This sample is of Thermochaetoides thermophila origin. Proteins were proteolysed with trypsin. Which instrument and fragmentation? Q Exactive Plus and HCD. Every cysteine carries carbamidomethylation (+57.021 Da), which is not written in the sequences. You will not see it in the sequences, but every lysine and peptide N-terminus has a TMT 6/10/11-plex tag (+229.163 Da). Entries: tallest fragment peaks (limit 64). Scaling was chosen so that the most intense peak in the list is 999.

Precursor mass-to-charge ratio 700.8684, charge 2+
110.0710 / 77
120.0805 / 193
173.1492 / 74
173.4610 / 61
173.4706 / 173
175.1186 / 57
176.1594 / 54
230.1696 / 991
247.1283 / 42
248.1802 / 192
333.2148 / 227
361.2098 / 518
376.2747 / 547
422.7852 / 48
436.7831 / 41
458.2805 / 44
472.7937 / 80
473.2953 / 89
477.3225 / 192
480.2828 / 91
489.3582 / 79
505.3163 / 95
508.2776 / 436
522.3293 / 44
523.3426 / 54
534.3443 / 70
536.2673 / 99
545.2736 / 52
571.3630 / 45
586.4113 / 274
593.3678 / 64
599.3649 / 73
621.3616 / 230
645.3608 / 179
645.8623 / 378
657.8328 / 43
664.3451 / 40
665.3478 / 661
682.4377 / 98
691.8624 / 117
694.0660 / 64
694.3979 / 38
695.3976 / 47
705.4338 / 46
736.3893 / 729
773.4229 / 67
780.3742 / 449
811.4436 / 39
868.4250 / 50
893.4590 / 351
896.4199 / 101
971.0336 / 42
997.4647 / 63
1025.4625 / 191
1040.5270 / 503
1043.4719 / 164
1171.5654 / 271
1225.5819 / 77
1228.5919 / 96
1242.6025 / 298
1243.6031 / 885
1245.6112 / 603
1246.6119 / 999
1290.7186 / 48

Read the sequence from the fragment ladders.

The precursor appears at m/z 700.8684 with charge 2+; its neutral mass is 1399.722 Da.

y series, reading in from the C-terminus, initial value water plus a proton (19.018):
y1 376.2747: +357.2569 = K(+229.16)
y2 505.3163: +129.0416 = E
y3 665.3478: +160.0315 = C(+57.02)
y4 780.3742: +115.0264 = D
y5 893.4590: +113.0848 = L/I
y6 1040.5270: +147.0680 = F
Spacing between the final y ion and MH+: 360.20 = M with the terminal +229.16

We read the b series from the N-terminus, starting from a proton (1.007):
b1 361.2098: +360.2025 = M with the terminal +229.16
b2 508.2776: +147.0678 = F
b3 621.3616: +113.0840 = L/I
b4 736.3893: +115.0277 = D
b5 896.4199: +160.0306 = C(+57.02)
b6 1025.4625: +129.0426 = E
Step from the final b ion to the whole peptide (MH+ - H2O): 357.26 = K(+229.16)

The peptide assignment is MFIDCEK, for which the calculated mass is 1399.725 Da. The steps do not tell L from I, so the letters chosen there are not shown by the ladders.

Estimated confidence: confident
Peak labels: 376.2747 [y1]; 505.3163 [y2]; 665.3478 [y3]; 780.3742 [y4]; 893.4590 [y5]; 1040.5270 [y6]; 361.2098 [b1]; 508.2776 [b2]; 621.3616 [b3]; 736.3893 [b4]; 896.4199 [b5]; 1025.4625 [b6]; 333.2148 [a1]; 480.2828 [a2]; 593.3678 [a3]; 868.4250 [a5]; 997.4647 [a6]; 691.8624 [precursor-H2O²⁺]; 120.0805 [imm. F]; 230.1696 [intact tag]